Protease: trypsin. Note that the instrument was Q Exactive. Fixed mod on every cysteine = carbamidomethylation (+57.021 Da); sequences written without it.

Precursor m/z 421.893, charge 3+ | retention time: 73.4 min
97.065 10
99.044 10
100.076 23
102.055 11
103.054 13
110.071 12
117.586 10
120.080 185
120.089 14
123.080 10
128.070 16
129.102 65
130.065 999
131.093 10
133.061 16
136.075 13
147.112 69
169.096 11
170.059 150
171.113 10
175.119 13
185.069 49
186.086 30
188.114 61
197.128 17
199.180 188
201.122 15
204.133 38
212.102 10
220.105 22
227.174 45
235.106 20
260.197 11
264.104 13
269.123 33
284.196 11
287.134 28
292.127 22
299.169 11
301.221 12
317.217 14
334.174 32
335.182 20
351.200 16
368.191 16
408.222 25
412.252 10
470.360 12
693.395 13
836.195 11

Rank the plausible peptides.
LIGQTVDWFGK (confident, 99%)

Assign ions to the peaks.
120.080 Imm-F
129.102 y1-H2O
147.112 y1
199.180 a2
204.133 y2
227.174 b2
269.123 internal GQT-H2O
284.196 b3
287.134 internal GQT
299.169 internal IGQ
334.174 y3-NH3
351.200 y3
412.252 b4